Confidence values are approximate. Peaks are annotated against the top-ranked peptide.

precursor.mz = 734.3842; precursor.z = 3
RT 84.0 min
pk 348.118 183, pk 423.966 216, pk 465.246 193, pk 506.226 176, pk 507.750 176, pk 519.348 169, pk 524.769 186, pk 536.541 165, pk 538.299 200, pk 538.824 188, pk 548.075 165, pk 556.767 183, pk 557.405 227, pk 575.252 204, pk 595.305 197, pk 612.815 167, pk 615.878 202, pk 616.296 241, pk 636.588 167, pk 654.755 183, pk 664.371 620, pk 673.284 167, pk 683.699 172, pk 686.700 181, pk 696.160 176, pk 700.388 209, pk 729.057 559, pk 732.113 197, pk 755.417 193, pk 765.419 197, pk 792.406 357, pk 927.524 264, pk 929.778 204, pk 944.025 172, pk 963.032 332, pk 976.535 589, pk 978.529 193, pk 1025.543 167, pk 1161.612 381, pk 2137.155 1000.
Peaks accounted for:
y8: 976.535
y11^2+ +HTL: 664.371
y16^2+: 927.524
y17^2+ +A: 963.032
b3 +M[Oxidation]EA: 348.118
b5 +NL: 575.252
b10^2+: 556.767
y13-H2O^2+: 755.417
int PELEF: 616.296
Interpretation: M[Oxidation]EANLVSIHTLPELEFITK - 90%
Chemical formula: C99H161N23O31S
Monoisotopic mass: 2200.1450 Da
Matched intensity: 28%
Bond coverage: 6 of 18
Precursor neutral mass: 2200.131 Da
Residues the ladder does not order: M1-E2, N4-L5, V6-I8, H9-T10, P12-K19

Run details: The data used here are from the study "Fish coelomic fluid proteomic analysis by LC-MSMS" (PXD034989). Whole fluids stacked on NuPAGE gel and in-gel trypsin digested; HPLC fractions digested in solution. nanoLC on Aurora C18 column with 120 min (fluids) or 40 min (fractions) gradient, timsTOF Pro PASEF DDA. The proteins had been digested by trypsin. Which instrument? timsTOF Pro.